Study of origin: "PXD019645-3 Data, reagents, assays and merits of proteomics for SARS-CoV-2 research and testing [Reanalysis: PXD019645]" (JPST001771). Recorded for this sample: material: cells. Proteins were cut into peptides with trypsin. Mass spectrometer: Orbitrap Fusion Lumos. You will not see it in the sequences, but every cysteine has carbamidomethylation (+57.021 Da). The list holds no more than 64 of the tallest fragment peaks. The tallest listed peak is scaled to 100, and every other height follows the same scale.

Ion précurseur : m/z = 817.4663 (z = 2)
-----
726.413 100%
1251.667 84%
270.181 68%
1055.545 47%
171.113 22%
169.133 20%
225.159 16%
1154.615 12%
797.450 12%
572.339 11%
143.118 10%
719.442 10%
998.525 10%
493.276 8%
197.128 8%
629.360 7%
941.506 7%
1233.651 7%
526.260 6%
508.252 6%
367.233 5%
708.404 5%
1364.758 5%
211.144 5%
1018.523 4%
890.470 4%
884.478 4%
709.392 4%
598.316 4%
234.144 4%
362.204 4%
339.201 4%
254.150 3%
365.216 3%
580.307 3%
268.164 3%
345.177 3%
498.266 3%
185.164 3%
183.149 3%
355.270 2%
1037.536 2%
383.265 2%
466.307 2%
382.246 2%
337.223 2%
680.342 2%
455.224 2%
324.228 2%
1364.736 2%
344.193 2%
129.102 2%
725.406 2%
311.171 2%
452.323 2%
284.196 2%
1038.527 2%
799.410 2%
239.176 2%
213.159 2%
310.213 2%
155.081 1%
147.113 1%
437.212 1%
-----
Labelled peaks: 129.102 (y1-H2O), 143.118 (a2), 147.113 (y1), 155.081 (int(PG)), 169.133 (int(PV-CO)), 171.113 (b2), 183.149 (int(LP-CO)), 185.164 (int(LV-CO)), 197.128 (int(PV)), 211.144 (int(LP)), 213.159 (int(LV)), 234.144 (y2), 254.150 (int(PVG)), 268.164 (int(GPL)), 270.181 (b3), 310.213 (int(VLP)), 311.171 (int(PVGG)), 339.201 (int(PLQ)), 344.193 (y3-H2O), 345.177 (y3-NH3), 355.270 (a4), 362.204 (y3), 365.216 (int(PGPL)), 367.233 (int(LPVG)), 383.265 (b4), 455.224 (int(PVGGGS)), 493.276 (int(PGPLQ)), 572.339 (y5), 580.307 (int(PGPLQS)), 629.360 (y6), 708.404 (y7-H2O), 709.392 (y7-NH3), 726.413 (y7), 797.450 (y8), 884.478 (y9), 941.506 (y10), 998.525 (y11), 1037.536 (y12-H2O), 1038.527 (y12-NH3), 1055.545 (y12), 1154.615 (y13), 1233.651 (y14-H2O), 1251.667 (y14), 1364.758 (y15)
Top hit: GLVLPVGGGSAPGPLQSK
Confidence: high
Modifications: none
Elemental formula: C73H124N20O22
Calculated monoisotopic mass: 1632.9199 Da
Mass error: -1.1 ppm